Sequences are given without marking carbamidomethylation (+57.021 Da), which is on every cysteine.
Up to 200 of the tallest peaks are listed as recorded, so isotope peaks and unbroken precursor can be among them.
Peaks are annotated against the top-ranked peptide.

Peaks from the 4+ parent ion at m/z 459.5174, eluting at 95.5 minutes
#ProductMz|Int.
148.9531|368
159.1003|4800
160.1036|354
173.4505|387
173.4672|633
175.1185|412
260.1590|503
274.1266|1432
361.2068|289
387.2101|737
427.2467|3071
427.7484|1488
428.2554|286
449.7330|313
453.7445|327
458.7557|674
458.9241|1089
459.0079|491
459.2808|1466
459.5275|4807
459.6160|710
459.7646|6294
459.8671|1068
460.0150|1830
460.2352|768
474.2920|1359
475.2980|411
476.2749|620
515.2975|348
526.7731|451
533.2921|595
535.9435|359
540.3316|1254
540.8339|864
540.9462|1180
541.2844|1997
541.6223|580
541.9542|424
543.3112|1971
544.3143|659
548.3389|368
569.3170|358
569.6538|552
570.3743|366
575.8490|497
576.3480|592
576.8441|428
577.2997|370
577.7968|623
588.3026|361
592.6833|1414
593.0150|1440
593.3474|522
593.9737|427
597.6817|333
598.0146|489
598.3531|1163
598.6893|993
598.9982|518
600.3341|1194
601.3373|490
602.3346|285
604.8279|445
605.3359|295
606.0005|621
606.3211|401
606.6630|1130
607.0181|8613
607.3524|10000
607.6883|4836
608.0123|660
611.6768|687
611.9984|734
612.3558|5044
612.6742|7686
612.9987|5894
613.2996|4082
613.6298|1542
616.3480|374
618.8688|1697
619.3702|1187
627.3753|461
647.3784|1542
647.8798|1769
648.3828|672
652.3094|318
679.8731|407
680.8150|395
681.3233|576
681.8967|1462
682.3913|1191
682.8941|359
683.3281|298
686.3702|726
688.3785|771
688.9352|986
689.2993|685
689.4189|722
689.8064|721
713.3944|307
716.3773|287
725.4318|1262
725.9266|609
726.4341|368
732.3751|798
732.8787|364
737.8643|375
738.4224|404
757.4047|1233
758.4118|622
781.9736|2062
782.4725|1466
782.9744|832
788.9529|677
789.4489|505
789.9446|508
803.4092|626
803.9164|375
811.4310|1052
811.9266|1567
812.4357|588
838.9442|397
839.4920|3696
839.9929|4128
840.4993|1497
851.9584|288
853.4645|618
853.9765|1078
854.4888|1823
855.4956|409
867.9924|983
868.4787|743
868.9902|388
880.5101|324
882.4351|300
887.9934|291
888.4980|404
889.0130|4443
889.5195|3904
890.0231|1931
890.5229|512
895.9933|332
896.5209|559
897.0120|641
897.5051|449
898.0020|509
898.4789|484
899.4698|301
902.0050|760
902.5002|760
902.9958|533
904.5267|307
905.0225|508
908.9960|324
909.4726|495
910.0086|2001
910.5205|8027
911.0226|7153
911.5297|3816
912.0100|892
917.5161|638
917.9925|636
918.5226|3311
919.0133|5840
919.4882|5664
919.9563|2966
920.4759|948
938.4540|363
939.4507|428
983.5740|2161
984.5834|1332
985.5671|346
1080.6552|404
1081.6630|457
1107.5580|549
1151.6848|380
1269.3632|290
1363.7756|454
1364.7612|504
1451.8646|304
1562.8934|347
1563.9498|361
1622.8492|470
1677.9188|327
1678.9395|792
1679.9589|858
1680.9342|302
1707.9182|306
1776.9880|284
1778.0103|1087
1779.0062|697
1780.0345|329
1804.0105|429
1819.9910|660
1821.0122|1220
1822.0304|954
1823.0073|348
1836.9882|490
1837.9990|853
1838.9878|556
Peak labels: y1 +R at 175.1185 | y5 at 616.3480 | z1 +R at 159.1003 | z2 +D at 274.1266 | z3 +I at 387.2101 | z4 +R at 543.3112 | z7++ +RPG at 427.2467 | z9++ +LI at 540.3316 | z10++ +A at 575.8490 | z12++ +DP at 681.8967 | z13++ +L at 738.4224 | z14++ +T at 788.9529 | z15+++ +E at 569.3170 | c2 +IE at 260.1590 | c3 +T at 361.2068 | c4 +L at 474.2920 | c6 +DP at 686.3702 | c7 +A at 757.4047 | c9 +LI at 983.5740 | c11++ +RP at 618.8688 | c12++ +G at 647.3784 | c13++ +R at 725.4318 | c14++ +I at 781.9736 | c15++ +D at 839.4920 | z5+H at 601.3373 | z7+H at 854.4888 | z9+H at 1080.6552 | z12+H at 1363.7756 | parent+++ at 612.3558 | z1 M+1 at 160.1036 | z7++ M+1 at 427.7484 | c4 M+1 at 475.2980 | z9++ M+1 at 540.8339 | z4 M+1 at 544.3143 | z15+++ M+1 at 569.6538 | z10++ M+1 at 576.3480 | z10++ M+2 at 576.8441 | c11++ M+1 at 619.3702 | c12++ M+1 at 647.8798 | c12++ M+2 at 648.3828 | c7 M+1 at 758.4118 | c14++ M+1 at 782.4725 | c14++ M+2 at 782.9744 | z14++ M+1 at 789.4489 | z14++ M+2 at 789.9446 | c15++ M+1 at 839.9929 | c15++ M+2 at 840.4993 | z7+H M+1 at 855.4956 | c9 M+1 at 984.5834 | z9+H M+1 at 1081.6630
First choice: IETLDPALIRPGRIDR (99%)
PTMs: none | Theoretical neutral mass: 1834.0425 Da | Mass error: -1.1 ppm | Intensity explained: 26% | Bond coverage: 12 of 15 | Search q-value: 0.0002 | Source protein: 26S proteasome regulatory subunit 4 (Psmc1, P62192) | Precursor neutral mass: 1834.040 Da

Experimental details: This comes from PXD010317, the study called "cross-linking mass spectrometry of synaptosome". Biological source: Mus musculus. Sample details: run type: fraction series; strain: C57BL/6; material: hippocampus; extract: synaptosome fraction; treatment: DSSO cross-linking; fraction: SCX fraction 19. The proteins underwent trypsin digestion. Fragmentation was carried out by ETD, with LTQ Orbitrap Elite as the instrument.